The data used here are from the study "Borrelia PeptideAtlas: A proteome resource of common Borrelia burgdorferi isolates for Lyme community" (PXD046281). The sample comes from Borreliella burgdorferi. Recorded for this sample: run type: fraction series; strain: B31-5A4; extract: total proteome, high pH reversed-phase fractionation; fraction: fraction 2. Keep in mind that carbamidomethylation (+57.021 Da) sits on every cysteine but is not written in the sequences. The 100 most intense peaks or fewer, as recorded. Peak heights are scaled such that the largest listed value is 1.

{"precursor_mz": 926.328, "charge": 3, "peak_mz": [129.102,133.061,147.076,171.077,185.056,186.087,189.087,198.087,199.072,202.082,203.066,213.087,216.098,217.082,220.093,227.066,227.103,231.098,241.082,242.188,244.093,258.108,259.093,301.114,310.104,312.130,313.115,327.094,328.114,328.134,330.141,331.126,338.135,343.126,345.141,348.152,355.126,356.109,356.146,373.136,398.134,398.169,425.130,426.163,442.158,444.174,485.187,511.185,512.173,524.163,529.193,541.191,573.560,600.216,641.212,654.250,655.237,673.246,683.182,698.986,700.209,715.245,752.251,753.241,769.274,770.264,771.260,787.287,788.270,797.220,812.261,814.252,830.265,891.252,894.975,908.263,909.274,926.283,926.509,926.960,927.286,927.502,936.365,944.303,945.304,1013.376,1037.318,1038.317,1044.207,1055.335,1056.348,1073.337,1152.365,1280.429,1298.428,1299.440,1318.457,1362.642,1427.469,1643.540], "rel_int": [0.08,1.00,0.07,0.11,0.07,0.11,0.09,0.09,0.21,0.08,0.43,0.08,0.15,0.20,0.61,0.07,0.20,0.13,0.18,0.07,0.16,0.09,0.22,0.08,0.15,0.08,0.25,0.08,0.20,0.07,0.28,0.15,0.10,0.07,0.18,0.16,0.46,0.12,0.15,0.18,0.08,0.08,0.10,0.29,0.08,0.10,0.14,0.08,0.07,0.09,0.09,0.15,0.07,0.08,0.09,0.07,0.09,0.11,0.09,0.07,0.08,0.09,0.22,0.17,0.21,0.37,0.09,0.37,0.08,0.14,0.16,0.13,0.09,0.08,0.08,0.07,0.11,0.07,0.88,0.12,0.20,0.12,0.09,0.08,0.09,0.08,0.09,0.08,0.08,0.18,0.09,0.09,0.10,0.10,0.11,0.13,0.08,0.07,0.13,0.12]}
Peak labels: nothing assigned
Likeliest peptide: none found